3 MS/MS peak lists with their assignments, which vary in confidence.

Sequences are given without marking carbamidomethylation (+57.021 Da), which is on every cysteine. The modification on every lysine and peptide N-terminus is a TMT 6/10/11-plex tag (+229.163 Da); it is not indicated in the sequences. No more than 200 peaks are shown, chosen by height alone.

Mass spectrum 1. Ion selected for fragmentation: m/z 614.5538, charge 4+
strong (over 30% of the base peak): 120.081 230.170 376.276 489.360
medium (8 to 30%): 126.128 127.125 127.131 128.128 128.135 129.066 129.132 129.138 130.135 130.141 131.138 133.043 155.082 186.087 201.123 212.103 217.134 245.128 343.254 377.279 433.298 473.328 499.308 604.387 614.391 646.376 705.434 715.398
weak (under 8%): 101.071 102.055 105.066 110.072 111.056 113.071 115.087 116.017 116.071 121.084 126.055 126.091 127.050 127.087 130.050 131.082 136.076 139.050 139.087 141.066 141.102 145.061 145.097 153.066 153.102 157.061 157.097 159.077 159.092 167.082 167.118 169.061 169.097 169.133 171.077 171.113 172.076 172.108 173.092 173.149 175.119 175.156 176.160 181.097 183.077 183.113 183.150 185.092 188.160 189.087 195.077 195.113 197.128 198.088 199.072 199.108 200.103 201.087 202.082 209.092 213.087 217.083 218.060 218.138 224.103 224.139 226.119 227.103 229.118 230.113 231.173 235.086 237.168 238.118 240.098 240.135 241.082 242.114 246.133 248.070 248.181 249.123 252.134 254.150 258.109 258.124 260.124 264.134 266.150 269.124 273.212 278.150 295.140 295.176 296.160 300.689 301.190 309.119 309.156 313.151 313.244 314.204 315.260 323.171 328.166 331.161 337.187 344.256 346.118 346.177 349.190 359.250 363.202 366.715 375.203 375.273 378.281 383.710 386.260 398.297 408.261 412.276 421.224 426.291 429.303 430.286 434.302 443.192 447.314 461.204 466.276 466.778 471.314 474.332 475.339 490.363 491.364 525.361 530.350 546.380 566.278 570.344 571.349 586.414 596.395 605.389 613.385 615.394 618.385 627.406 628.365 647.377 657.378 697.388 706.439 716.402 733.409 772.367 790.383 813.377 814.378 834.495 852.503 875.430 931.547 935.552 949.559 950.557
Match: LSS(+79.97)FSCGQASATPFTDIK
Chance of being right: 60%
Other candidates: LSSFSCGQASAT(+79.97)PFTDIK - 15%; LSSFS(+79.97)CGQASATPFTDIK - 10%; LSSFSCGQAS(+79.97)ATPFTDIK - 5%
The fragments leave the site open.
Matched peaks for the leading candidate: 376.276 [y1] | 230.170 [whole tag] | 489.360 [y2] | 120.081 [imm F] | 128.135 [reporter ion] | 127.131 [reporter ion] | 129.132 [reporter ion] | 129.138 [reporter ion] | 127.125 [reporter ion] | 131.138 [reporter ion] | 130.135 [reporter ion] | 604.387 [y3] | 133.043 [imm C(cam)] | 130.141 [reporter ion] | 128.128 [reporter ion] | 377.279 [y1 13C] | 126.128 [reporter ion] | 705.434 [y4] | 343.254 [b1] | 646.376 [b4-H3PO4] | 212.103 [internal ASA-H2O] | 499.308 [b3-H3PO4] | 101.071 [imm Q] | 490.363 [y2 13C] | 346.118 [internal CGQ] | 346.177 [internal TPF] | 328.166 [internal TPF-H2O] | 242.114 [internal SAT-H2O] | 813.377 [b5-H2O] | 461.204 [internal PFTD] | 605.389 [y3 13C] | 647.377 [b4-H3PO4 13C] | 466.276 [y6-H2O^2] | 231.173 [whole tag 13C] | 733.409 [b5-H3PO4] | 706.439 [y4 13C] | 315.260 [a1] | 260.124 [internal SAT] | 852.503 [y5] | 949.559 [y6] | 430.286 [b2] | 466.778 [y6-H2O^2 13C] | 359.250 [y1-NH3] | 931.547 [y6-H2O] | 344.256 [b1 13C] | 331.161 [internal ASAT] | 121.084 [imm F 13C] | 378.281 [y1 13C2] | 834.495 [y5-H2O] | 950.557 [y6 13C] | 412.276 [b2-H2O] | 814.378 [b5-H2O 13C] | 230.113 [internal ASA] | 491.364 [y2 13C2]

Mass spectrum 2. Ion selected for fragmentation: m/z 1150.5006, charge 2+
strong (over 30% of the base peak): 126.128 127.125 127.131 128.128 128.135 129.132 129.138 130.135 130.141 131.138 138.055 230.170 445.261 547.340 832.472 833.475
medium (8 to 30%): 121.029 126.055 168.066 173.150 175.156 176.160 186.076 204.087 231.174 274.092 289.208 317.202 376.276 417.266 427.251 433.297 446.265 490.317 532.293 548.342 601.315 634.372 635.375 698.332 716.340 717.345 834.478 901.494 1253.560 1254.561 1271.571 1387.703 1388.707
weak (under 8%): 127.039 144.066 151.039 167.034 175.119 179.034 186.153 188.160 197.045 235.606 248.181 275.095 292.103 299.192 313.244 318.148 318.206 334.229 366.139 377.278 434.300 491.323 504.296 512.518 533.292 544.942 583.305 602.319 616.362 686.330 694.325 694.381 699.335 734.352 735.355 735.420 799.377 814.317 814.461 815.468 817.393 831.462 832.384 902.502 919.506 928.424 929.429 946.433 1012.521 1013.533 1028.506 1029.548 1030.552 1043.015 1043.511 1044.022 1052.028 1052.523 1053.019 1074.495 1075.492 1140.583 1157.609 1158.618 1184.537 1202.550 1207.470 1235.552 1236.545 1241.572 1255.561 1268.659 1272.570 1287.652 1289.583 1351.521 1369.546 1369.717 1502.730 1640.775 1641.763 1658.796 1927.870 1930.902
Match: unknown

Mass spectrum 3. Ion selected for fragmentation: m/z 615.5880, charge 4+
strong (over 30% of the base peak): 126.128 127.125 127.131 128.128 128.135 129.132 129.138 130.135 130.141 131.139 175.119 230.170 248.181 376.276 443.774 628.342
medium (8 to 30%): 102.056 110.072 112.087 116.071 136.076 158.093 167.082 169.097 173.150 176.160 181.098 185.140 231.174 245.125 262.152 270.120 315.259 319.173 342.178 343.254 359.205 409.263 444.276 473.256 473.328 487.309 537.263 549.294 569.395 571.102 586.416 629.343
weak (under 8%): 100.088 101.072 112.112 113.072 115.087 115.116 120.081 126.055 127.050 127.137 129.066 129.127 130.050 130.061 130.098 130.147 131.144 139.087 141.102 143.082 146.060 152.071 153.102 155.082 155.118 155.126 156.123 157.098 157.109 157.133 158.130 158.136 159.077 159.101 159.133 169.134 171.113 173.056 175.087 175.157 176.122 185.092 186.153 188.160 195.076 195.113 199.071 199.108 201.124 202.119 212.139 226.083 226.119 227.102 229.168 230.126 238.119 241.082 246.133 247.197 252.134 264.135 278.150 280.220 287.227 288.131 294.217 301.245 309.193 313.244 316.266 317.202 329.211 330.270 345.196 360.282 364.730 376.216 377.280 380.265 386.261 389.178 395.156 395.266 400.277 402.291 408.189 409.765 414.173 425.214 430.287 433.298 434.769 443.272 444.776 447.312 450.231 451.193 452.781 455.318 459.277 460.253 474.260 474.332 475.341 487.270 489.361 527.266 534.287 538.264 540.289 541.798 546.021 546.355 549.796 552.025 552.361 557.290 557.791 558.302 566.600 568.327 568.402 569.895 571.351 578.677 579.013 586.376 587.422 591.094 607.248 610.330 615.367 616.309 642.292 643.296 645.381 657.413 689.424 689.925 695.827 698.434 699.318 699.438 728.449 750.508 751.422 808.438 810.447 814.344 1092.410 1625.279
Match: KTES(+79.97)PIKLS(+79.97)PATPSR
Chance of being right: 98%
Matched intensity: 62%
Bonds covered: 7 of 14
Matched peaks: 128.135 [reporter ion] | 230.170 [whole tag] | 127.131 [reporter ion] | 127.125 [reporter ion] | 130.135 [reporter ion] | 129.138 [reporter ion] | 131.139 [reporter ion] | 129.132 [reporter ion] | 175.119 [y1] | 128.128 [reporter ion] | 130.141 [reporter ion] | 628.342 [y6] | 126.128 [reporter ion] | 443.774 [b4-H3PO4^2] | 629.343 [y6 13C] | 444.276 [b4-H3PO4^2 13C] | 158.093 [y1-NH3] | 342.178 [y3-NH3] | 245.125 [y2-NH3] | 112.087 [imm R-NH3] | 262.152 [y2] | 359.205 [y3] | 102.056 [imm E] | 409.263 [b3^2] | 231.174 [whole tag 13C] | 689.424 [y11-H3PO4^2] | 610.330 [y6-H2O] | 591.094 [precursor-H3PO4^4] | 460.253 [y4] | 810.447 [y8-H3PO4] | 157.109 [y1-H2O] | 689.925 [y11-H3PO4^2 13C] | 131.144 [reporter ion] | 409.765 [b3^2 13C] | 127.137 [reporter ion] | 294.217 [b1^2] | 246.133 [y2-NH3 13C] | 568.402 [internal PIK] | 751.422 [internal IKLS(+79.97)] | 176.122 [y1 13C] | 444.776 [b4-H3PO4^2 13C2] | 129.127 [reporter ion] | 130.147 [reporter ion]

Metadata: The origin of the sample is Homo sapiens. Measurements were performed with Q Exactive as the instrument.